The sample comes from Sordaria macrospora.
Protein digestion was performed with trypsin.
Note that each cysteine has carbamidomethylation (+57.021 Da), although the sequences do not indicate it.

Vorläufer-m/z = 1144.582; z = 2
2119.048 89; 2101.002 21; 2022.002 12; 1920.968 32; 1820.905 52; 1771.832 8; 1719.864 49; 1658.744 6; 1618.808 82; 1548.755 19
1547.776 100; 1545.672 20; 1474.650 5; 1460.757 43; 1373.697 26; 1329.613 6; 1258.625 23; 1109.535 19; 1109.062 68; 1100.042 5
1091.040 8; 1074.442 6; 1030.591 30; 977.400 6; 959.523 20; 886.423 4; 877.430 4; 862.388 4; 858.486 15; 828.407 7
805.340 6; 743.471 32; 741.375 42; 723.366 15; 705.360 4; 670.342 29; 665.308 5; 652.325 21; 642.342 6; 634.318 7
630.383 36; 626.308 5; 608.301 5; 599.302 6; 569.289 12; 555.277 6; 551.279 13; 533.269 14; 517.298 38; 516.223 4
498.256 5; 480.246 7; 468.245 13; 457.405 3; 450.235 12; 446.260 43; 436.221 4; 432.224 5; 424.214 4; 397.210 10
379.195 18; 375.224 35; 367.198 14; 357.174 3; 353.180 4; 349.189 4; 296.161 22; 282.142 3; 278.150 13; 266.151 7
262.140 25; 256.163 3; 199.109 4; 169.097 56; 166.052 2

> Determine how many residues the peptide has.
The peptide is 23 residues long.

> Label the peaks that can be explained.
262.140	y2
375.224	y3
446.260	y4
517.298	y5
630.383	y6
743.471	y7
858.486	y8
959.523	y9
1030.591	y10
1373.697	y13
1460.757	y14
1547.776	y15
1618.808	y16
1719.864	y17
1820.905	y18
1109.062	y22^2
169.097	b2
266.151	b3
367.198	b4
468.245	b5
569.289	b6
670.342	b7
741.375	b8
828.407	b9
1329.613	b14
1545.672	b16
1658.744	b17
1771.832	b18
1100.042	y22-H2O^2
349.189	b4-H2O
450.235	b5-H2O
551.279	b6-H2O
652.325	b7-H2O
723.366	b8-H2O
642.342	a7
199.109	PT internal
256.163	LAA internal
278.150	PPT-H2O internal
296.161	PPT internal
397.210	PPTT internal
498.256	PPTTT internal
599.302	PPTTTT internal

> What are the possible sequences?
#1 APPTTTTASSDDLATDILAALDK: firm

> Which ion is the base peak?
Peak at m/z 1547.776, assigned y15: the last 15 residues (SSDDLATDILAALDK), charge 1+.